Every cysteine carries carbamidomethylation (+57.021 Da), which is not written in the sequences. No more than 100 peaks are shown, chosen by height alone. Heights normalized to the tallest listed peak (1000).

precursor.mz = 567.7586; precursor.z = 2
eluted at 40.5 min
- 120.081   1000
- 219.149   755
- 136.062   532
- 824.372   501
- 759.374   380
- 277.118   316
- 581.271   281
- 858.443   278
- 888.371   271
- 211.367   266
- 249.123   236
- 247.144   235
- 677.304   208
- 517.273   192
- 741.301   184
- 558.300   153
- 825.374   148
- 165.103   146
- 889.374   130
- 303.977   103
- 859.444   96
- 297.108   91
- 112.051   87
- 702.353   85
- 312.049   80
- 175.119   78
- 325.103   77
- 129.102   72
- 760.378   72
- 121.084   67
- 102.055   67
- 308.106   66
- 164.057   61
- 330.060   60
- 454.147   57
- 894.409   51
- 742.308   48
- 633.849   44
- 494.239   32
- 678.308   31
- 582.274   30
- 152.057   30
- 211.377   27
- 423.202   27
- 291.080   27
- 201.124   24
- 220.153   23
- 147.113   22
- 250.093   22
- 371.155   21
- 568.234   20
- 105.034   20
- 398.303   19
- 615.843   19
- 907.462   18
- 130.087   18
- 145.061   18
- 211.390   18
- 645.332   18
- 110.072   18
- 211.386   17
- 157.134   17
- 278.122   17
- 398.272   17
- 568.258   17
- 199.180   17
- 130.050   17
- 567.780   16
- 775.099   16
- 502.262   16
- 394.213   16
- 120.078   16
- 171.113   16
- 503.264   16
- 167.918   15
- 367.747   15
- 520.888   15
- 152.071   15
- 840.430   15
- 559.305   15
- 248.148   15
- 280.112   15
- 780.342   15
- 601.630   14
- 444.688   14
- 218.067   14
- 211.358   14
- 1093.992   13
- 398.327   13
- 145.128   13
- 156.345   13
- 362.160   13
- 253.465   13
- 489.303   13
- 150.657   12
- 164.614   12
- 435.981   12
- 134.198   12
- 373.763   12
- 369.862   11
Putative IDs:
1. FVFCSATM[Oxidation]R - 99%
Mods: oxidation on M8 | Molecular formula: C49H75N13O14S2 | Monoisotopic mass: 1133.4998 Da | Mass error: +2.5 ppm | Bonds covered: 6 of 8 | Protein's organism: Mus musculus | Neutral mass: 1133.503 Da | Order not shown by the fragments: F1-V2, T7-M8
Assigned peaks: {"120.08": "F immonium", "219.15": "a2", "824.37": "y7-CH4SO", "581.27": "y5", "888.37": "y7", "247.14": "b2", "677.30": "y6-CH4SO", "517.27": "y5-CH4SO", "741.30": "y6", "825.37": "y7-CH4SO M+1", "889.37": "y7 M+1", "175.12": "y1", "121.08": "F immonium M+1", "742.31": "y6 M+1", "494.24": "y4", "678.31": "y6-CH4SO M+1", "582.27": "y5 M+1", "423.20": "y3", "220.15": "a2 M+1", "371.16": "y6^2", "394.21": "b3", "248.15": "b2 M+1", "444.69": "y7^2"}

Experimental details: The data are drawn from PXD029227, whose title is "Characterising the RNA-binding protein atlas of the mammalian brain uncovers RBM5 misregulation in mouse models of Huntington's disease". The sample originates from Mus musculus. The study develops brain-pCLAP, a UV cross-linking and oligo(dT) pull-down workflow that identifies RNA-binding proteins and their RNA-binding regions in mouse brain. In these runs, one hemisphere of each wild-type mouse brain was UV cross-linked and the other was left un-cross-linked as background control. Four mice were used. The enzyme used for digestion was trypsin. How were the ions fragmented? By HCD.